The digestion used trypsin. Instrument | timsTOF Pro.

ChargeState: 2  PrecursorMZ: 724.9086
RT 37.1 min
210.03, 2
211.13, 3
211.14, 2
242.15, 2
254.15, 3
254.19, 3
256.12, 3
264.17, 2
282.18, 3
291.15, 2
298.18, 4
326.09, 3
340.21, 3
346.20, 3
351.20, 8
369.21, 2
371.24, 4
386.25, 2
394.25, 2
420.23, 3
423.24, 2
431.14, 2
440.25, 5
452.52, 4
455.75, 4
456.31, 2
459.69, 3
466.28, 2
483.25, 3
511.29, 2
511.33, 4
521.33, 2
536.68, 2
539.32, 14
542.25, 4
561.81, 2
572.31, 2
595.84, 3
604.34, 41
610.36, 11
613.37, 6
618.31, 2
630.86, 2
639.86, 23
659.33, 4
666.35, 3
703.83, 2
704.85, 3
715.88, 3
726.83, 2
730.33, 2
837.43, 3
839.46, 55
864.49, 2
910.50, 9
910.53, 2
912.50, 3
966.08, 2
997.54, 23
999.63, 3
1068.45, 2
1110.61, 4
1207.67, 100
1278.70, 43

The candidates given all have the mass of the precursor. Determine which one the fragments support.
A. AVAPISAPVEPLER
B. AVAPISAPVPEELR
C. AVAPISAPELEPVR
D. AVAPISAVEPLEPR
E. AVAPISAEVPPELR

Best fit: C

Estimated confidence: confident, 99%
Assigned peaks: 371.24 y3, 613.37 y5, 839.46 y7, 420.23 y7(2+), 910.50 y8, 455.75 y8(2+), 997.54 y9, 1110.61 y10, 1207.67 y11, 604.34 y11(2+), 1278.70 y12, 639.86 y12(2+), 242.15 b3, 539.32 b6, 610.36 b7, 483.25 y4-17, 630.86 y12-18(2+), 211.14 int. PI, 298.18 int. PIS, 369.21 int. APIS